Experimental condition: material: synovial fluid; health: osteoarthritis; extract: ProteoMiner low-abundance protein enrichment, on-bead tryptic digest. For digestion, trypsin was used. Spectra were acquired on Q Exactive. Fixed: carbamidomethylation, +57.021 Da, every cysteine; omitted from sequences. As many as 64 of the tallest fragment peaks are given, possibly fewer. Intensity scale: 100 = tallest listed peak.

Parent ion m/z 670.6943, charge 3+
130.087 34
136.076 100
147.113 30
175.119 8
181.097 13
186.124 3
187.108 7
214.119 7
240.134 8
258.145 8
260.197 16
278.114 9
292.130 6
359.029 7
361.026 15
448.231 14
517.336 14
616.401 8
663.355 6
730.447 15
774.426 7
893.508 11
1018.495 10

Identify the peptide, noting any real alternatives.
YQRPTKEDVYNVGTVLK
Estimated confidence: 0.99

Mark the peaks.
130.087  y1-NH3
136.076  imm. Y
147.113  y1
186.124  int NV-CO
214.119  int NV
240.134  int KE-H2O
258.145  int KE
260.197  y2
278.114  int YN
292.130  b2
448.231  b3
517.336  y5
616.401  y6
730.447  y7
774.426  b6
893.508  y8
1018.495  b8

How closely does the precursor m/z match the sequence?
We calculate m/z 670.6933, so the error is +1.4 ppm.

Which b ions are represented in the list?
b2, b3, b6 and b8.